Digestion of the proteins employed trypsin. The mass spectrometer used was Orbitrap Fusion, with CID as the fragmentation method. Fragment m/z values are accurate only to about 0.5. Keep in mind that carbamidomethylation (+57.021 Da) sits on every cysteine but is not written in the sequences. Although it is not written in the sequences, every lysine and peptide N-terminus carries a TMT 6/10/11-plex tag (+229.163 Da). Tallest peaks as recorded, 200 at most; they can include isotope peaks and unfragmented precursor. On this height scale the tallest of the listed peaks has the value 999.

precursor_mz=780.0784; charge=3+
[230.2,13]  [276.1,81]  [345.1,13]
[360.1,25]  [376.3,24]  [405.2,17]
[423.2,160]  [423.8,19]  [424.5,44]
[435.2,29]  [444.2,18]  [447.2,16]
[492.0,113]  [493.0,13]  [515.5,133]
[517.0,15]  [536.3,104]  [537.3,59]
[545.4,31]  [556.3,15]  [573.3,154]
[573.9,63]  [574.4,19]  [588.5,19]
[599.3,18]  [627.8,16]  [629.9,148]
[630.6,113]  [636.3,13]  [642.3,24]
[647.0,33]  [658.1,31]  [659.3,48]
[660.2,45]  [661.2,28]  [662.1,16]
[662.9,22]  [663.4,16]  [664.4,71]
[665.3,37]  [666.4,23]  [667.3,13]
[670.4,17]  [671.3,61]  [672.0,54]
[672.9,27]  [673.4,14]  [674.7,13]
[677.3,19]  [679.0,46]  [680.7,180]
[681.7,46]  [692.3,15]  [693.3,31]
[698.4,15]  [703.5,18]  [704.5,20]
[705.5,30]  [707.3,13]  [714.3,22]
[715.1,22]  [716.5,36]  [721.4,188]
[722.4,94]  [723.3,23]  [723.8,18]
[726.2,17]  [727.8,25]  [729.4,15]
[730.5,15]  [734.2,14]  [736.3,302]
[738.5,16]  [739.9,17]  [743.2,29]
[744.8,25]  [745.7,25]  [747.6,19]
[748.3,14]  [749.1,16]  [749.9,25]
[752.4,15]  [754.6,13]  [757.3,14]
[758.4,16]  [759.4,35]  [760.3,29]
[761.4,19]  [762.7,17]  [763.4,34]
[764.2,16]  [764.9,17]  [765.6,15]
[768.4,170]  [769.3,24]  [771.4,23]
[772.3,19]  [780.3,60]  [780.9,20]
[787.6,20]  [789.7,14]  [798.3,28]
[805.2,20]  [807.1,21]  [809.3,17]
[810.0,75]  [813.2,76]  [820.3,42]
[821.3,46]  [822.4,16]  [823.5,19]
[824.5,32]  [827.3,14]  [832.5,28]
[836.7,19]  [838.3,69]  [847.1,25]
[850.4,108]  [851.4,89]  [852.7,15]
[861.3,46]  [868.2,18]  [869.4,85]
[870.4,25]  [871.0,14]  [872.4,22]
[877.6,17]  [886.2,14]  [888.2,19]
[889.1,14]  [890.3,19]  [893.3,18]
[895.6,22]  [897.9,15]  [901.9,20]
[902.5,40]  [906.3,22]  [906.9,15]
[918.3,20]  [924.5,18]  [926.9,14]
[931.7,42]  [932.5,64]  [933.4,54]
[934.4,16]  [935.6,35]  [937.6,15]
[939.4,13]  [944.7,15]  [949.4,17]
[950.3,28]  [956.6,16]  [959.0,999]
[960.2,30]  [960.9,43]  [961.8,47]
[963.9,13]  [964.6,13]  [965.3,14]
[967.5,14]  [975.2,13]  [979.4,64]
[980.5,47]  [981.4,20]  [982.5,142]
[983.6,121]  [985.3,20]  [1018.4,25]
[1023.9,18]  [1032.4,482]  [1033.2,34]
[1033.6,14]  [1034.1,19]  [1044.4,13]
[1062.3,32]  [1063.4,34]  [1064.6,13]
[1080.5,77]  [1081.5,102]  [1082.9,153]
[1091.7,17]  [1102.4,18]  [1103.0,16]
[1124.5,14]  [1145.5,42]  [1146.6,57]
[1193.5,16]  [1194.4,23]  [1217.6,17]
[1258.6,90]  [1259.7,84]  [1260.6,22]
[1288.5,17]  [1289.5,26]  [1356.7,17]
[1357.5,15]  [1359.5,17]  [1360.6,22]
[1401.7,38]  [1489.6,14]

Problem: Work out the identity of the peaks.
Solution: 276.1 y2, 423.2 y3, 536.3 y4, 664.4 y5, 721.4 y6, 850.4 y7, 979.4 y8, 1080.5 y9, 798.3 b6, 869.4 b7, 982.5 b8, 492.0 b8^2+, 1145.5 b9, 573.3 b9^2+, 1258.6 b10, 629.9 b10^2+, 680.7 b11^2+, 959.0 b16^2+, 1032.4 b17^2+, 1082.9 b18^2+, 832.5 y7-18, 736.3 b12-18^2+, 665.3 y5 isotope, 722.4 y6 isotope, 870.4 b7 isotope, 980.5 y8 isotope, 1259.7 b10 isotope

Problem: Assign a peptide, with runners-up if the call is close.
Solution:
* DVAPGEAIYITEEGQLFTR	99%

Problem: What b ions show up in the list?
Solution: b6, b7, b8, b9, b10, b11, b16, b17 and b18.